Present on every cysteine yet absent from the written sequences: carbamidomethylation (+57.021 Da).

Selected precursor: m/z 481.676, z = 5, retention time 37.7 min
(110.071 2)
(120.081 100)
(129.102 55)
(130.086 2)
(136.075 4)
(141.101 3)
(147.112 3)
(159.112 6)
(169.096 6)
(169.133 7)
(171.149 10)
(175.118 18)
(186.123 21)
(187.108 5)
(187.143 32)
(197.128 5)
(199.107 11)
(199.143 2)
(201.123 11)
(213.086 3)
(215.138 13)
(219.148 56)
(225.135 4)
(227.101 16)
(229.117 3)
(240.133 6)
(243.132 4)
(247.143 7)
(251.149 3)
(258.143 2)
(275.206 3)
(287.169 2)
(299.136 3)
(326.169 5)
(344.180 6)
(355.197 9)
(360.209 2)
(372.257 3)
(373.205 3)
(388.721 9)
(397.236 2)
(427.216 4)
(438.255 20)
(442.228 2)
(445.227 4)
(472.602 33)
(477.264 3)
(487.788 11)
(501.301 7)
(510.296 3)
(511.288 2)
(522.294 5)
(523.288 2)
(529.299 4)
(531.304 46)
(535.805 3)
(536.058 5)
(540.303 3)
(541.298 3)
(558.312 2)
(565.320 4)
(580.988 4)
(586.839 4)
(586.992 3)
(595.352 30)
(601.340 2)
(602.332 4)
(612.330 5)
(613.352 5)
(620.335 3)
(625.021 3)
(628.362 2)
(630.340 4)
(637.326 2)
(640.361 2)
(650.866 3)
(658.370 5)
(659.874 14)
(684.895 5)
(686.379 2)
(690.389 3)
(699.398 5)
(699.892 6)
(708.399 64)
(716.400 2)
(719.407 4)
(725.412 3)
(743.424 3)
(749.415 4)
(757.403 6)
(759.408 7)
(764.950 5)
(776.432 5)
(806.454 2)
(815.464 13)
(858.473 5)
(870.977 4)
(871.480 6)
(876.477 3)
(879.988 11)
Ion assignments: 175.118: y1, 719.407: y6, 360.209: y6++, 776.432: y7, 388.721: y7++, 438.255: y8++, 487.788: y9++, 531.304: y10++, 595.352: y11++, 397.236: y11+++, 659.874: y12++, 708.399: y13++, 472.602: y13+++, 510.296: y14+++, 815.464: y15++, 879.988: y16++, 586.992: y16+++, 658.370: y18+++, 247.143: b2, 876.477: b8, 601.340: y5-NH3, 759.408: y7-NH3, 522.294: y10-H2O++, 586.839: y11-NH3++, 650.866: y12-H2O++, 699.398: y13-H2O++, 699.892: y13-NH3++, 870.977: y16-H2O++, 871.480: y16-NH3++, 858.473: b8-H2O, 806.454: b15-NH3++, 219.148: a2, 159.112: internal-SV-CO, 169.096: internal-SV-H2O, 171.149: internal-VV-CO, 186.123: internal-GK, 187.108: internal-SV, 187.143: internal-TL-CO, 197.128: internal-TL-H2O, 199.107: internal-PE-CO, 199.143: internal-VV, 201.123: internal-SL, 215.138: internal-TL, 227.101: internal-PE, 240.133: internal-EK-H2O, 243.132: internal-LE, 258.143: internal-EK, 287.169: internal-GKT, 326.169: internal-TLE-H2O, 344.180: internal-TLE, 355.197: internal-PEK, 442.228: internal-PEKS, 445.227: internal-TLET, 541.298: internal-PEKSV, 640.361: internal-PEKSVV, 120.081: F immonium
What it could be:
  FVGKTLETLPEKSVVGTSSLRR (high, 99%)
PTMs: none
Source protein: Porphobilinogen deaminase (HMBS, P08397)
Position in protein: 129-150
Neutral mass: 2403.344 Da

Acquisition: The origin of the sample is Homo sapiens. The protease here was trypsin. The fragments were produced by HCD.